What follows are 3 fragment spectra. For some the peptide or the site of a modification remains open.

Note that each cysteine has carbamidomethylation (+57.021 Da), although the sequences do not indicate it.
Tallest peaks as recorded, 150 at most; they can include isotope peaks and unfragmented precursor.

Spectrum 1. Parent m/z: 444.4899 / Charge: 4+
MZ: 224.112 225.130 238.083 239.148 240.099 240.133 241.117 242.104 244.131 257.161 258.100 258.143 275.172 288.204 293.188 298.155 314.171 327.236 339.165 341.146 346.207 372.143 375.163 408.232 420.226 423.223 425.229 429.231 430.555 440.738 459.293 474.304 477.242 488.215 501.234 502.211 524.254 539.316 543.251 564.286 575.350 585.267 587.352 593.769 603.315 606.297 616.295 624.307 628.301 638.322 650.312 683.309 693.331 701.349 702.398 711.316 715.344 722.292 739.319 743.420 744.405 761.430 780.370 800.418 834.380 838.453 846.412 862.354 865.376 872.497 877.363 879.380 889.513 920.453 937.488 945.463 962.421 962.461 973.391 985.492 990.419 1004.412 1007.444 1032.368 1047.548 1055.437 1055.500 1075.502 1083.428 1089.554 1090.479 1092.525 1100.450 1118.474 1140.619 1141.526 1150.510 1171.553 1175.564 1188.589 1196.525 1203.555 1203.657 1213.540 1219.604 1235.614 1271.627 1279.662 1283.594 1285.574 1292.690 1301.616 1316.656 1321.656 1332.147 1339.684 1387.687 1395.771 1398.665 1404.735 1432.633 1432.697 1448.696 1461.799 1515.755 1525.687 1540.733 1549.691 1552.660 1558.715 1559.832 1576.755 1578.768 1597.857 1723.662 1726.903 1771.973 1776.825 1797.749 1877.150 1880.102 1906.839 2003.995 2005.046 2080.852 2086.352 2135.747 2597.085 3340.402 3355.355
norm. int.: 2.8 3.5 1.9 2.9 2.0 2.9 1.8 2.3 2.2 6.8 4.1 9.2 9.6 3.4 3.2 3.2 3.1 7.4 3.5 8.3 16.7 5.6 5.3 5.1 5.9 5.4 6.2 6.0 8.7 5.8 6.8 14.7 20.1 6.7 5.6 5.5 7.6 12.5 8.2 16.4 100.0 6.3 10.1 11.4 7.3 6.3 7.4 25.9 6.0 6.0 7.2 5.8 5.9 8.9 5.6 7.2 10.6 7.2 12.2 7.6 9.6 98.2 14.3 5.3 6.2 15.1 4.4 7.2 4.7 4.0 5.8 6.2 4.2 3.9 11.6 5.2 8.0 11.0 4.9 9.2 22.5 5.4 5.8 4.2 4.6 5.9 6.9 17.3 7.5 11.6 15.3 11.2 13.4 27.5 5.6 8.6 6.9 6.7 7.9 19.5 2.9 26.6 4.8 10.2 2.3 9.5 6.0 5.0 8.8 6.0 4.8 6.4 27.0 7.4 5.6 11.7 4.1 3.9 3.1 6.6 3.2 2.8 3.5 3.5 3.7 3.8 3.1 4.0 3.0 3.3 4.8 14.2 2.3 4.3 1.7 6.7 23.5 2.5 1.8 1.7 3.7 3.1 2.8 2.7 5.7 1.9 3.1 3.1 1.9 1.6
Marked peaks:
257.161 → y(2)-18
258.143 → y(2)-17
275.172 → y(2)
346.207 → y(3)
459.293 → y(4)
477.242 → b(12)^3+
539.316 → b(5)
587.352 → y(5)
650.312 → b(11)-17^2+
800.418 → b(7)
838.453 → y(7)
920.453 → b(8)-17
937.488 → b(8)
1089.554 → y(9)
1171.553 → b(10)-17
1188.589 → b(10)
1219.604 → y(10)-17
1316.656 → b(11)
1448.696 → y(12)-17
Proposed peptide: LIT(-18.01)QTFNHHNQLAQK
Conf.: 45%
Competing matches: LITQT(-18.01)FNHHNQLAQK - 40%
The fragments leave the site open.

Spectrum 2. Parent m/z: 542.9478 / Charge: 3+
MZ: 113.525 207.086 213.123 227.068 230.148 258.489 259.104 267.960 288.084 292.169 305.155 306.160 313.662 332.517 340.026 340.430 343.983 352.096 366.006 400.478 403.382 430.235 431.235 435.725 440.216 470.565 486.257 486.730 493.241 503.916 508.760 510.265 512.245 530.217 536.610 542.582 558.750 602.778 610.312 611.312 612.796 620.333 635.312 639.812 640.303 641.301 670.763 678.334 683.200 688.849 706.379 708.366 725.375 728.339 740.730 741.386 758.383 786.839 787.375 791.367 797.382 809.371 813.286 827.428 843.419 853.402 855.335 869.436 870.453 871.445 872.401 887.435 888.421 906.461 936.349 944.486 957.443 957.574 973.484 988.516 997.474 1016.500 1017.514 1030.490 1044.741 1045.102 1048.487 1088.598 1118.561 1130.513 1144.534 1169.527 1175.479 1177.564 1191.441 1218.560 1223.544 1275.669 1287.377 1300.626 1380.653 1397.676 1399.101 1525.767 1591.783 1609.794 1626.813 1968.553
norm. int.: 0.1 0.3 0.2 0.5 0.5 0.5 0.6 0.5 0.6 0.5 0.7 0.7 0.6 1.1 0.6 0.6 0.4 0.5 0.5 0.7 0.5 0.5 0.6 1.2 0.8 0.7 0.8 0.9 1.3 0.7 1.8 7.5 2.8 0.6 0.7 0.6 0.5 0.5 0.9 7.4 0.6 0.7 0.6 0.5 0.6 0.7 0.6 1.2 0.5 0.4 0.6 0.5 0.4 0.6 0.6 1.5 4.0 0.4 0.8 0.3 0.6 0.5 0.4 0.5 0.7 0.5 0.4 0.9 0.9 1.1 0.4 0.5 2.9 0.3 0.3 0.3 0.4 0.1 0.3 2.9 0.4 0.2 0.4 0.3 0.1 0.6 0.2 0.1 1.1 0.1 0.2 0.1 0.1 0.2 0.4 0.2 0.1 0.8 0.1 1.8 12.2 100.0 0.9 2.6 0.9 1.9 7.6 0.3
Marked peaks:
213.123 → b(2)-17
230.148 → b(2)
306.160 → y(5)^2+
493.241 → y(4)-17
508.760 → b(8)^2+
510.265 → y(4)
512.245 → int PREE
611.312 → y(5)
640.303 → int PREEQ
741.386 → b(6)
758.383 → y(6)
787.375 → int PREEQF
869.436 → b(7)
997.474 → y(8)-18
1300.626 → y(10)
1380.653 → y(11)-17
1397.676 → y(11)
1525.767 → y(12)
1626.813 → parent
Proposed peptide: TKPREEQFTSTFR
Conf.: 75%

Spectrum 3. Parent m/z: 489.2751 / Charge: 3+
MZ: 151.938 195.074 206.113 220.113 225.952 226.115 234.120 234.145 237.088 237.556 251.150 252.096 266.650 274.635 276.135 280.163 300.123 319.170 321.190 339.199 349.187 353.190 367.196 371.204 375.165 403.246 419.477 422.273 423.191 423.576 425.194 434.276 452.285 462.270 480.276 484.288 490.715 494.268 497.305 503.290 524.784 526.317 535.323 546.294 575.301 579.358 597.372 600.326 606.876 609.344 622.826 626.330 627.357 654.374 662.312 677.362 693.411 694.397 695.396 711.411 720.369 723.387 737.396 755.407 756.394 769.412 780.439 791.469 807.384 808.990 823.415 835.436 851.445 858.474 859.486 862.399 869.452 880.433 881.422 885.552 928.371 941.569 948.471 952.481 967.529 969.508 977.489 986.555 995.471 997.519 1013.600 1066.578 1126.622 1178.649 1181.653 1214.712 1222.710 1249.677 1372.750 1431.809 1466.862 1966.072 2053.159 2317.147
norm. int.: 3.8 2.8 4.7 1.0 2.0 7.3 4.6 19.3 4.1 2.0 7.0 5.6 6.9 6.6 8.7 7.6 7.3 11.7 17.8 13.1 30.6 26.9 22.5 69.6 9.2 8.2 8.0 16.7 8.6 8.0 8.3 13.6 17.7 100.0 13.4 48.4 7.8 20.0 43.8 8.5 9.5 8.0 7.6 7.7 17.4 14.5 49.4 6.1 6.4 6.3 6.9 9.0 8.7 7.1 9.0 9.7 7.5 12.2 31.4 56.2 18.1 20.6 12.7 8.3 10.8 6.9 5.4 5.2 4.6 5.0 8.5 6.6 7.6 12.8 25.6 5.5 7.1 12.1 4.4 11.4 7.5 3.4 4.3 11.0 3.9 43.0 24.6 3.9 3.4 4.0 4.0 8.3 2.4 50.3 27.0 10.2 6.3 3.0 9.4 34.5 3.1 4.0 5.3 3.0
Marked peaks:
226.115 → a(3)
234.145 → y(2)
251.150 → int LH
276.135 → int QF
339.199 → a(4)
349.187 → b(4)-18
353.190 → y(3)-18
367.196 → b(4)
371.204 → y(3)
452.285 → a(5)
462.270 → b(5)-18
480.276 → b(5)
484.288 → y(4)
579.358 → y(5)-18
597.372 → y(5)
693.411 → y(6)-18
694.397 → y(6)-17
711.411 → y(6)
737.396 → b(7)-18
755.407 → b(7)
851.445 → b(8)-18
858.474 → y(7)
869.452 → b(8)
969.508 → y(8)-17
Proposed peptide: S(-18.01)SPLIQFNLLHSK
Conf.: 45%
Competing matches: SS(-18.01)PLIQFNLLHSK - 45%
The fragments leave the site open.

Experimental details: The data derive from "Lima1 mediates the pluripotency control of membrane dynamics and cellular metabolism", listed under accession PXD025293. The sample was obtained from Mus musculus. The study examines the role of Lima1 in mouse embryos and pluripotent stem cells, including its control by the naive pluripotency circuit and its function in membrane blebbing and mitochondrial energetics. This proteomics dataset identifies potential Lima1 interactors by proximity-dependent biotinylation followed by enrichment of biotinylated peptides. The proteins had been digested by trypsin. What were the spectra measured on? timsTOF Pro. These are deconvoluted peaks, so an ion of higher charge, the precursor included, can appear at its 1+ m/z.